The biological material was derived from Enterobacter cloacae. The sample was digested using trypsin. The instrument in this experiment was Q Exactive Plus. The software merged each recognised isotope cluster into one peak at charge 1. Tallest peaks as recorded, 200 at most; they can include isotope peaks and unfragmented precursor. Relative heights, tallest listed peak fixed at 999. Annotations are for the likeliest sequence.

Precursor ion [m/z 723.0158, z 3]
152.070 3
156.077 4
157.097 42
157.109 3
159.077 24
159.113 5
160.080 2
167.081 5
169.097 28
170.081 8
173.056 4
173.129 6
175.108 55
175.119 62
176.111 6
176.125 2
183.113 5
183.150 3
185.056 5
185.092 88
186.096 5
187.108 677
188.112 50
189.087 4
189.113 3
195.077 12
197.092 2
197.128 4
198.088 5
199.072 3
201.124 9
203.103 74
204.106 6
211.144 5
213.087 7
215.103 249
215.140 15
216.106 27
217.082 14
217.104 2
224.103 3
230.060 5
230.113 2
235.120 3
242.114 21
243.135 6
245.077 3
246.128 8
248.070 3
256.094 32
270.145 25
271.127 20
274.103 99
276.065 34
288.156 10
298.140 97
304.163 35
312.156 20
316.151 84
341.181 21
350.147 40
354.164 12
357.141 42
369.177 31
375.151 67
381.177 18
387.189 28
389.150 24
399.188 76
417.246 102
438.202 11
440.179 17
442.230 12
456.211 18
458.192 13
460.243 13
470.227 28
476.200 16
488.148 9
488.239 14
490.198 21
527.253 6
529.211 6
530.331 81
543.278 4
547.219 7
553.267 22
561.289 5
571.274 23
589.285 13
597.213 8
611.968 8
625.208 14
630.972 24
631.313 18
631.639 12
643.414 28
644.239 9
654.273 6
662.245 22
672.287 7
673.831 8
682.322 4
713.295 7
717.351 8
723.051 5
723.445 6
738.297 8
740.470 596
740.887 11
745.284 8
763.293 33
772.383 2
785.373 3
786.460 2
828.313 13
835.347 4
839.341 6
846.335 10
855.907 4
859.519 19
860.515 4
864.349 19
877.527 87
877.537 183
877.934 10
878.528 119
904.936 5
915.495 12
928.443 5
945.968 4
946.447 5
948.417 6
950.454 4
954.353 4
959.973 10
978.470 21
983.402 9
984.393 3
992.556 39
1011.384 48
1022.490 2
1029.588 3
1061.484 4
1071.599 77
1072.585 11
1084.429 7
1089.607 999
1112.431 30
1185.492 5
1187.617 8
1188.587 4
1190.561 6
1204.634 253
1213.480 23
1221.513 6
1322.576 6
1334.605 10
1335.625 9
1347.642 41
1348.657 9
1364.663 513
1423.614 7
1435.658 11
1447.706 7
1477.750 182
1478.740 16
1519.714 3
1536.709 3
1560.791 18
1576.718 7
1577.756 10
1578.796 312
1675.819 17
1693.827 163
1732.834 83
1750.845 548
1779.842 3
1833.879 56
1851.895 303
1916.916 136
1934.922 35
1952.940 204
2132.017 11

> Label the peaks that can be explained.
175.119 y1 +R
304.163 y2 +E
417.246 y3 +L
530.331 y4 +I
643.414 y5 +I
740.470 y6 +P
877.527 y7 +H
992.556 y8 +D
1089.607 y9 +P
1204.634 y10 +D
1364.663 y11 +C[Carbamidomethyl]
1477.750 y12 +L
1578.796 y13 +T
1693.827 y14 +D
1750.845 y15 +G
1851.895 y16 +T
1952.940 y17 +T
215.103 b2 +DV
316.151 b3 +T
157.109 y1-H2O
859.519 y7-H2O
1071.599 y9-H2O
1072.585 y9-NH3
1187.617 y10-NH3
1347.642 y11-NH3
673.831 y11-H2O 2+
1560.791 y13-H2O
1675.819 y14-H2O
1732.834 y15-H2O
1833.879 y16-H2O
1934.922 y17-H2O
197.092 b2-H2O
298.140 b3-H2O
399.188 b4-H2O
456.211 b5-H2O
672.287 b7-H2O
785.373 b8-H2O
187.108 a2
288.156 a3
159.077 internal TG
173.056 internal GD
173.129 internal VT-CO
175.108 internal TT-CO
183.113 internal VT-H2O
183.150 internal PI-CO
185.092 internal DP-CO
189.087 internal DT-CO
197.128 internal TL-H2O
199.072 internal DT-H2O
201.124 internal VT
203.103 internal TT
211.144 internal PI
213.087 internal DP
215.140 internal TL
217.082 internal DT
235.120 internal HP
243.135 internal LE
248.070 internal C[Carbamidomethyl]D-CO
256.094 internal TGD-H2O
274.103 internal TGD
276.065 internal C[Carbamidomethyl]D
350.147 internal PDH
375.151 internal TTGD
387.189 internal GDTL
389.150 internal LC[Carbamidomethyl]D
488.148 internal C[Carbamidomethyl]DPD
490.198 internal DTLC[Carbamidomethyl]
160.080 internal TG isotope
176.111 internal TT-CO isotope
176.125 y1 isotope
186.096 internal DP-CO isotope
188.112 a2 isotope
189.113 a2 2nd isotope
204.106 internal TT isotope
216.106 b2 isotope
860.515 y7-H2O isotope

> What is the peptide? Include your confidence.
DVTTGDTLC[Carbamidomethyl]DPDHPIILER (prob. 99%)